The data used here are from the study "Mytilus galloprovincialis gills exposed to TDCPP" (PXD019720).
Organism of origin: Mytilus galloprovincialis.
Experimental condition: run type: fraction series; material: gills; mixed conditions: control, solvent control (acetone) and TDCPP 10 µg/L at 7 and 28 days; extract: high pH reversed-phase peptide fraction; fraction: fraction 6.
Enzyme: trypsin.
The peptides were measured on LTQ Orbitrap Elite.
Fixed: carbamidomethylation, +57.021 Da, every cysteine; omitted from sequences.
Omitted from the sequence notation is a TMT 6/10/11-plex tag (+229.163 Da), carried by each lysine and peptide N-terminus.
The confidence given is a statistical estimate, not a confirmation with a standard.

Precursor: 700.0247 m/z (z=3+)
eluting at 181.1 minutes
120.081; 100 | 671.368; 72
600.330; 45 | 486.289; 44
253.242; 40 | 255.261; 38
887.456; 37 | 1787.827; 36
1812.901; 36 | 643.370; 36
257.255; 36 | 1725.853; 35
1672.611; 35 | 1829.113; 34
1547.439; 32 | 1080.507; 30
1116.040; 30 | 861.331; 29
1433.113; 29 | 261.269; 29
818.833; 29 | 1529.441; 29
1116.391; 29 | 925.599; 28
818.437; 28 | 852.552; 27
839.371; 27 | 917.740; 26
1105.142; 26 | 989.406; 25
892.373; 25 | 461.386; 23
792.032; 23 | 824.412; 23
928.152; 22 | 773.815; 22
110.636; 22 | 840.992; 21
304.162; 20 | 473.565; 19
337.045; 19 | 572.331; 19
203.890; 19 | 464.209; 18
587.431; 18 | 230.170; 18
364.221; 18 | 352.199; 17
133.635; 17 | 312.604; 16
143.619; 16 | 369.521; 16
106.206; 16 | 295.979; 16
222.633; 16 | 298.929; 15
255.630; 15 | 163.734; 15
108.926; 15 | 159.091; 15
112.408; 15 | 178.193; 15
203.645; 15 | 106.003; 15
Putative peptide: GAQNAFSIQLFCIDER
Confidence in the match: 90%
Chemical formula: C89[13C]4H145N24[15N]O28S
Calculated monoisotopic mass: 2097.0516 Da
Share of listed intensity explained: 27%
Backbone bonds with an ion: 7 of 15
From protein: Cilia- and flagella-associated protein 61 N-terminal domain-containing protein (MGAL_10B091724, A0A8B6H434)
Organism: Mytilus galloprovincialis
Order taken from the database: G1-Q3, S7-I8, Q9-L10, F11-D14, E15-R16
Matched peaks:
304.16	y2
839.37	y6
1080.51	y8
486.29	b3
600.33	b4
671.37	b5
818.44	b6
887.46	b7-H2O
643.37	a5
120.08	imm F
230.17	tag ion